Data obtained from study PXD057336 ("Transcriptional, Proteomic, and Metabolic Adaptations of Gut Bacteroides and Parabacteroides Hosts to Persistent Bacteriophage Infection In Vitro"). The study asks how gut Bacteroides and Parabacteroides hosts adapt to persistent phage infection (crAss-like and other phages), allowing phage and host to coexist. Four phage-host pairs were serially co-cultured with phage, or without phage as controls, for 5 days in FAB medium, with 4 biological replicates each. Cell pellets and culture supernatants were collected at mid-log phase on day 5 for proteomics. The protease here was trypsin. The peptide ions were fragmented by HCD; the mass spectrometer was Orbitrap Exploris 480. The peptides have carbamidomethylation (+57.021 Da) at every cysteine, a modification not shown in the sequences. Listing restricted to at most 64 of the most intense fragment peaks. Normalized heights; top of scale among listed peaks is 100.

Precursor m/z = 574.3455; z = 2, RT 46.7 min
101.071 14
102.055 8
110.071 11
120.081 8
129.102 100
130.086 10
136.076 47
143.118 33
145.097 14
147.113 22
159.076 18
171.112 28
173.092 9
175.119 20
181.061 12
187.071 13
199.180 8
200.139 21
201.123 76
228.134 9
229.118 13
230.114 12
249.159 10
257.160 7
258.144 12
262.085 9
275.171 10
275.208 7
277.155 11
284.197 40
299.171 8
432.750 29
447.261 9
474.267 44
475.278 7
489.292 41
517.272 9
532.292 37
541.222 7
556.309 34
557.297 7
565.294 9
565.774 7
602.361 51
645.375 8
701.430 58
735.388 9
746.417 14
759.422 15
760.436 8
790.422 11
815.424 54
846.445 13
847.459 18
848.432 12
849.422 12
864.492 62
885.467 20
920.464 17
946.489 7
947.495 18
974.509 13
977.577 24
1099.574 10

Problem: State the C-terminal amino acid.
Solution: R = arginine.

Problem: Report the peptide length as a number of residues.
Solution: It contains 10 residues.

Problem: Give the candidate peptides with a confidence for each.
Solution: GILYVKPTTR, near certain, 99%

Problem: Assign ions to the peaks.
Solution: {"136.076": "imm Y", "143.118": "a2", "171.112": "b2", "175.119": "y1", "284.197": "b3", "432.750": "y7 2+", "447.261": "b4", "474.267": "y4", "489.292": "y8 2+", "602.361": "y5", "701.430": "y6", "847.459": "y7-NH3", "864.492": "y7", "977.577": "y8"}